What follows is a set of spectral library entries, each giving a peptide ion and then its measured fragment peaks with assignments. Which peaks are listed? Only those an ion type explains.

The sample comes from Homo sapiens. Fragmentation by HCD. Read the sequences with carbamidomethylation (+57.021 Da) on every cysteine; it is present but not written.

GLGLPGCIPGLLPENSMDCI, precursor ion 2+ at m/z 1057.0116
104.0538  10.1 imm M;
133.0437  10.8 imm C(cam);
143.1188  11.2 a(2);
155.0823  5.7 int PG;
171.1138  12.4 b(2);
227.1029  7.4 int PE;
228.1355  36.2 b(3);
268.1667  8.6 int GLP;
274.1235  10.4 y(2)-H2O;
276.0663  25.4 int DC;
292.1339  39.3 y(2);
313.2248  23.5 a(4);
315.1136  28.7 int PGC;
341.1475  16.6 int PEN;
341.2198  10.2 b(4);
381.2516  8.4 int LGLP;
407.1635  11.3 y(3);
428.1971  30.6 int LPGC;
438.2744  6.6 b(5);
559.2222  6.9 int PENSM;
627.3325  7.8 a(7);
637.3196  5.5 b(7)-H2O;
655.3268  18.1 b(7);
674.2480  31.7 int PENSMD;
740.4159  23.1 a(8);
750.3981  9.4 b(8)-H2O;
768.4113  34.9 b(8);
922.4788  5.7 b(10);
947.3646  10.4 y(8)-H2O;
948.3552  13.2 y(8)-NH3;
965.3752  100.0 y(8);
1007.5732  5.9 a(11);
1035.5686  24.9 b(11);
1078.4567  21.9 y(9);
1120.6553  7.6 a(12);
1148.6553  33.7 b(12);
1345.6195  37.3 y(12)
Match probability: 99%

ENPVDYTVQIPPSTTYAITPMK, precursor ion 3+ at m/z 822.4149
101.0716  10.0 imm Q;
129.1026  13.6 y(1)-H2O;
130.0868  5.3 y(1)-NH3;
136.0760  15.5 imm Y;
147.1131  12.9 y(1);
169.1340  4.5 int PV-CO;
173.1289  4.5 int TV-CO;
197.1288  5.3 int PV;
201.1238  6.9 int TV;
214.1553  4.2 int QI-CO;
226.0826  7.5 b(2)-H2O;
228.1347  9.3 int VQ;
242.1501  5.6 int QI;
244.0934  8.9 b(2);
312.1559  14.3 int PVD;
329.1812  5.2 int TVQ;
375.2065  21.9 y(3);
422.2032  4.7 b(4)-H2O;
440.2143  4.1 b(4);
476.2552  8.4 y(4);
513.2697  3.8 y(9)++;
537.2315  7.3 b(5)-H2O;
555.2423  5.3 b(5);
576.2665  5.0 int PVDYT;
605.3135  8.4 y(11)++;
644.8356  5.9 y(12)-H2O++;
653.8400  100.0 y(12)++;
660.3779  4.5 y(6);
718.3021  4.1 b(6);
801.3397  10.7 b(7)-H2O;
819.3503  8.6 b(7);
900.4096  7.3 b(8)-H2O;
918.4216  6.1 b(8);
1046.4801  7.9 b(9);
1112.5690  5.6 y(10);
1209.6189  14.6 y(11);
1306.6743  51.3 y(12)
Match probability: 99%

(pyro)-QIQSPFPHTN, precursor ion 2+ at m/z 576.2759
110.0715  6.7 imm H;
120.0808  7.6 imm F;
197.1281  66.9 a(2);
216.0982  7.6 y(2)-H2O;
217.1337  15.6 int PF-CO;
225.1228  30.8 b(2);
234.1081  4.3 y(2);
235.1186  100.0 int PH;
242.1500  6.9 int IQ;
245.1278  5.7 int PF;
325.1882  4.6 a(3);
336.1659  6.4 int PHT;
353.1852  49.1 b(3);
371.1662  18.4 y(3);
422.2031  17.7 b(4)-H2O;
440.2177  7.2 b(4);
450.2068  53.1 y(4)-H2O;
451.1985  16.5 y(4)-NH3;
468.2207  72.6 y(4);
479.2357  5.6 int PFPH;
615.2874  6.5 y(5);
694.3311  5.3 y(6)-H2O;
712.3340  26.0 y(6);
799.3724  15.9 y(7)
Match probability: 99%

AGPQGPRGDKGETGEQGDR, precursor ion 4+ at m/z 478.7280
127.0865  35.0 int GP-CO;
129.0658  47.7 b(2);
141.0653  13.4 int TG-H2O;
155.0814  25.6 int GP;
159.0764  19.9 int TG;
175.1189  68.5 y(1);
187.0708  15.7 int GE;
198.1231  20.1 a(3);
226.1185  35.5 b(3);
283.1390  17.2 int GPQ;
347.1669  72.4 y(3);
458.1982  31.3 y(4)-NH3;
475.2252  88.1 y(4);
562.9297  36.7 y(16)+++;
595.2814  77.8 y(17)+++;
604.2667  36.6 y(5);
614.2888  66.8 y(18)+++;
661.2892  100.0 y(6);
762.3369  96.1 y(7);
779.8623  56.7 y(15)++
Match probability: 99%